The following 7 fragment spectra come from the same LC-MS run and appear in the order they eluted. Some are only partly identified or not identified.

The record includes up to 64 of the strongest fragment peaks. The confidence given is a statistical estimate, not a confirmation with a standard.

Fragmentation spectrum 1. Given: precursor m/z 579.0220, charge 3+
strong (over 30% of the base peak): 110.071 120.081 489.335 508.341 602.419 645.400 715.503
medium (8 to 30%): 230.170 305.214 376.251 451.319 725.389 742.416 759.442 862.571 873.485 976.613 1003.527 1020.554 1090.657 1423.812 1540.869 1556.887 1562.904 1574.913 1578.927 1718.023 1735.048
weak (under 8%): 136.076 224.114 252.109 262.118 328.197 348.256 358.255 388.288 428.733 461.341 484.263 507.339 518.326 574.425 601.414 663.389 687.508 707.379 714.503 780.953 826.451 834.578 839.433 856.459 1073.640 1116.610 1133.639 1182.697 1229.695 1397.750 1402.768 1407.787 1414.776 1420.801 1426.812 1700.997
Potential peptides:
1) (+304.21)-AILIFNNHGK(+304.21) - confident
Mods: a TMTpro tag on the N-terminus and a TMTpro tag on K10
Formula: C68[13C]14H133N17[15N]4O19
Calculated mass: 1734.0438 Da
Explained intensity: 74%
Source protein: Adaptor related protein complex 3 subunit sigma 1 (Ap3s1, G3V9Y9)
Protein's organism: Rattus norvegicus
Explained peaks: 110.071 immonium H; 120.081 immonium F; 224.114 internal NH-CO; 252.109 internal NH; 262.118 internal FN; 305.214 tag ion; 348.256 a(1); 376.251 b(1); 428.733 y(5)-NH3^2; 451.319 y(1); 461.341 a(2); 489.335 b(2); 508.341 y(2); 574.425 a(3); 602.419 b(3); 645.400 y(3); 687.508 a(4); 715.503 b(4); 742.416 y(4)-NH3; 759.442 y(4); 834.578 a(5); 856.459 y(5)-NH3; 862.571 b(5); 873.485 y(5); 976.613 b(6); 1003.527 y(6)-NH3; 1020.554 y(6); 1073.640 b(7)-NH3; 1090.657 b(7); 1116.610 y(7)-NH3; 1133.639 y(7); 1229.695 y(8)-NH3; 1735.048 precursor

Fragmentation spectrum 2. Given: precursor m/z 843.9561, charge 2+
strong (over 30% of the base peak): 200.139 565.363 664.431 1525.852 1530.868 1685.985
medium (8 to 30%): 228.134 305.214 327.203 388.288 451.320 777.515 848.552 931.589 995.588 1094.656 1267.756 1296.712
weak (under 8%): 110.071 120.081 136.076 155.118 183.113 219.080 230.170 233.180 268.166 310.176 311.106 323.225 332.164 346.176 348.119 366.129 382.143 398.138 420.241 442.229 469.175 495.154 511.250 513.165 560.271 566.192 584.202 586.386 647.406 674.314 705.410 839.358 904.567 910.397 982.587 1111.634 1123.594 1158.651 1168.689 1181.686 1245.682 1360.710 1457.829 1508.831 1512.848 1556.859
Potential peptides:
1) NLVDSYM(+15.99)AIVNK(+304.21) - confident
Mods: oxidation on M7 and a TMTpro tag on K12
Formula: C68[13C]7H124N16[15N]2O23S
Calculated mass: 1685.8983 Da
Explained intensity: 57%
Source protein: Dynamin-1 (Dnm1, P21575)
Protein's organism: Rattus norvegicus
Explained peaks: 136.076 immonium Y; 200.139 a(2); 219.080 internal M(+15.99)A; 228.134 b(2); 305.214 tag ion; 310.176 b(3)-NH3; 311.106 internal YM(+15.99); 327.203 b(3); 332.164 internal M(+15.99)AI; 348.119 internal DSY-H2O; 366.129 internal DSY; 382.143 internal YM(+15.99)A; 398.138 internal SYM(+15.99); 442.229 b(4); 451.320 y(1); 469.175 internal SYM(+15.99)A; 511.250 b(5)-H2O; 513.165 internal DSYM(+15.99); 565.363 y(2); 647.406 y(3)-NH3; 664.431 y(3); 674.314 b(6)-H2O; 777.515 y(4); 839.358 b(7); 848.552 y(5); 910.397 b(8); 931.589 y(6)-CH4SO; 995.588 y(6); 1094.656 y(7)-CH4SO; 1158.651 y(7); 1181.686 y(8)-CH4SO; 1245.682 y(8); 1296.712 y(9)-CH4SO; 1360.710 y(9)

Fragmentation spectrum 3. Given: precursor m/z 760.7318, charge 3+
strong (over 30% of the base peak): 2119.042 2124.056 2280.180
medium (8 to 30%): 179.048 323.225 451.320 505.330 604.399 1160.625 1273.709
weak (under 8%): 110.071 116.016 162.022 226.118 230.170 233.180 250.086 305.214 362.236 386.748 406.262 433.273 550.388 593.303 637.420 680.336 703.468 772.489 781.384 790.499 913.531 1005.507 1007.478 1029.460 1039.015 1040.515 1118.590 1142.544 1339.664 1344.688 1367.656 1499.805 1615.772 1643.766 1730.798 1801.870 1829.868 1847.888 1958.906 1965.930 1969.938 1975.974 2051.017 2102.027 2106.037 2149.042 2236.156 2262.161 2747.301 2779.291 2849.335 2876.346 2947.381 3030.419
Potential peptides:
1) (+304.21)-GAC(+57.02)STPELPQFESVK(+304.21) with a sodium ion in place of a proton (+21.982 Da) (unlocalised) - tentative
Explained peaks: 305.214 tag ion; 362.236 b(1); 433.273 b(2); 451.320 y(1); 550.388 y(2); 593.303 b(3); 637.420 y(3); 680.336 b(4); 781.384 b(5); 913.531 y(5); 1029.460 b(7); 1142.544 b(8); 1339.664 a(10); 1367.656 b(10); 1499.805 y(10); 1615.772 a(12); 1643.766 b(12); 1730.798 b(13); 1801.870 a(14); 1829.868 b(14); 2280.180 precursor

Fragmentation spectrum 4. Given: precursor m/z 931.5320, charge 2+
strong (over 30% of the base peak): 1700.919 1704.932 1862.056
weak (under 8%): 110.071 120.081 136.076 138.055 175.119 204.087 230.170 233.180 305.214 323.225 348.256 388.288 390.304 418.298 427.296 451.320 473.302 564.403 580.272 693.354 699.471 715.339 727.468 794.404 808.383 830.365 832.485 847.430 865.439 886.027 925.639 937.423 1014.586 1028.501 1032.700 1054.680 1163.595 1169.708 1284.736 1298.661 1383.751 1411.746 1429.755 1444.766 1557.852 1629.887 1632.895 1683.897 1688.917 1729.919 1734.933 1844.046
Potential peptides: unknown

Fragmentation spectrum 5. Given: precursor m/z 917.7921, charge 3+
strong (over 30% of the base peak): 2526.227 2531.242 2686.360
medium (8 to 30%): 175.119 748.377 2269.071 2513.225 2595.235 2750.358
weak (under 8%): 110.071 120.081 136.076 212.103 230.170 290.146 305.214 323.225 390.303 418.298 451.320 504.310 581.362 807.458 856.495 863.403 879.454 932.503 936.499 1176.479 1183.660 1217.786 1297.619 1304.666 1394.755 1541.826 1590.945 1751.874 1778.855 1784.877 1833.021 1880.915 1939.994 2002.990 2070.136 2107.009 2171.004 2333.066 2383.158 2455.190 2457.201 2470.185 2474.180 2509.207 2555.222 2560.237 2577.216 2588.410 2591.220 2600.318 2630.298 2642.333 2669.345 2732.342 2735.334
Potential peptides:
1) (+304.21)-IYPEEM(+15.99)IQTGISAIDGMNSIAR plus a sodium ion in place of a proton (+21.982 Da), site not determined - tentative
Explained peaks: 136.076 immonium Y; 175.119 y(1); 305.214 tag ion; 390.303 a(1); 418.298 b(1); 581.362 b(2); 748.377 y(7); 807.458 b(4); 863.403 y(8); 1304.666 y(13); 1880.915 y(18)-CH4SO; 1939.994 b(15)-CH4SO; 2107.009 y(20)-CH4SO; 2171.004 y(20); 2560.237 b(21)-NH3

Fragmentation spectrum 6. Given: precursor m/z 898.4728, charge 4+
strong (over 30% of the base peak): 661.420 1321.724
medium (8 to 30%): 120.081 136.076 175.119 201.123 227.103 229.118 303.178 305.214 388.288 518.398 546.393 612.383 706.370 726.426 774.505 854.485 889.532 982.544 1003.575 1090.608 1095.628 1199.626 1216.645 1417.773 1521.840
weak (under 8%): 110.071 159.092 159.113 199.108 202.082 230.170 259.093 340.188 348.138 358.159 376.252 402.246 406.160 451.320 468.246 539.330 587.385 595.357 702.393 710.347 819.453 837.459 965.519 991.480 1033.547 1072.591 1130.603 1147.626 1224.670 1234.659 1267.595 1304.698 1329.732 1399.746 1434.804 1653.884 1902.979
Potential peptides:
1) K(+304.21)LDLDNSGSLSVEEFMSLPELQQNPLVQR - confident
Mods: a TMTpro tag on K1
Formula: C150[13C]7H257N39[15N]2O52S
Calculated mass: 3589.8623 Da
Explained intensity: 77%
Source protein: Calcineurin subunit B type 1 (Ppp3r1, P63100)
Protein's organism: Rattus norvegicus
Explained peaks: 120.081 immonium F; 175.119 y(1); 199.108 internal PE-CO; 201.123 internal SL; 202.082 internal NS; 227.103 internal PE; 229.118 internal LD; 259.093 internal EE; 303.178 y(2); 305.214 tag ion; 340.188 internal LPE; 358.159 internal VEE; 402.246 y(3); 406.160 internal EEF; 468.246 internal PELQ; 518.398 a(2); 546.393 b(2); 595.357 y(5)-NH3; 612.383 y(5); 661.420 b(3); 710.347 internal PELQQN; 726.426 y(6); 774.505 b(4); 837.459 y(7)-NH3; 854.485 y(7); 889.532 b(5); 965.519 y(8)-NH3; 982.544 y(8); 1003.575 b(6); 1072.591 b(7)-H2O; 1090.608 b(7); 1095.628 y(9); 1130.603 b(8)-NH3; 1147.626 b(8); 1216.645 b(9)-H2O; 1224.670 y(10); 1234.659 b(9); 1304.698 y(11)-NH3; 1321.724 y(11); 1329.732 b(10)-H2O; 1521.840 y(13)

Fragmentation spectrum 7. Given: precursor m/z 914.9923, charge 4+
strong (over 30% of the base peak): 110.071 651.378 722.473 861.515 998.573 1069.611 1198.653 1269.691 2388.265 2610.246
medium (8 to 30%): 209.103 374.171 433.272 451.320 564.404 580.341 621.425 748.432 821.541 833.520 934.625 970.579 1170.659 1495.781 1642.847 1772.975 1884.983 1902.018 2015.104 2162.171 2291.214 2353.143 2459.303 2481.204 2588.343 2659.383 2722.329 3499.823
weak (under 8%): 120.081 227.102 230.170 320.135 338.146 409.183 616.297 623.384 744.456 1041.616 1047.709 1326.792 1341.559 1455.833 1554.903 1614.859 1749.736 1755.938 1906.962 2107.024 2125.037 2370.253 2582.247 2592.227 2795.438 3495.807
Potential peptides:
1) (+304.21)-QFAPIHAEAPEFIEMSVEQEILVTGIK(+304.21), carrying a sodium ion in place of a proton (+21.982 Da) at an undetermined site - fairly confident
Explained peaks: 110.071 immonium H; 120.081 immonium F; 209.103 internal HA; 227.102 internal PE; 320.135 internal HAE-H2O; 338.146 internal HAE; 374.171 internal PEF; 409.183 internal HAEA; 433.272 b(1); 451.320 y(1); 564.404 y(2); 580.341 b(2); 616.297 internal PEFIE; 621.425 y(3); 623.384 a(3); 651.378 b(3); 722.473 y(4); 748.432 b(4); 821.541 y(5); 833.520 a(5); 861.515 b(5); 934.625 y(6); 970.579 a(6); 998.573 b(6); 1041.616 a(7); 1047.709 y(7); 1069.611 b(7); 1170.659 a(8); 1198.653 b(8); 1269.691 b(9); 1326.792 y(9); 1455.833 y(10); 1495.781 b(11); 1554.903 y(11); 1614.859 a(12); 1642.847 b(12); 1755.938 b(13); 1772.975 y(13); 1884.983 b(14); 1902.018 y(14); 2015.104 y(15); 2162.171 y(16); 2291.214 y(17); 2370.253 y(18)-H2O; 2388.265 y(18); 2459.303 y(19); 2582.247 a(20); 2588.343 y(20); 2592.227 b(20)-H2O; 2610.246 b(20); 2659.383 y(21)

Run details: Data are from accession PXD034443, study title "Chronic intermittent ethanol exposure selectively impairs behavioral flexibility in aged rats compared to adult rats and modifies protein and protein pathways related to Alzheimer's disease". This sample is of Rattus norvegicus origin. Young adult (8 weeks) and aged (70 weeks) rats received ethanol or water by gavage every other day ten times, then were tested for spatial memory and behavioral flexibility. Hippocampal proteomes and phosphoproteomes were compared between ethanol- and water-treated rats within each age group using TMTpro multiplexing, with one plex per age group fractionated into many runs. Sample details: material: hippocampus; time: young adult (8 weeks old at start); tmt mix: ethanol gavage and water gavage rats; fraction: 24. Protease for the digest: trypsin. Spectra from Q Exactive HF.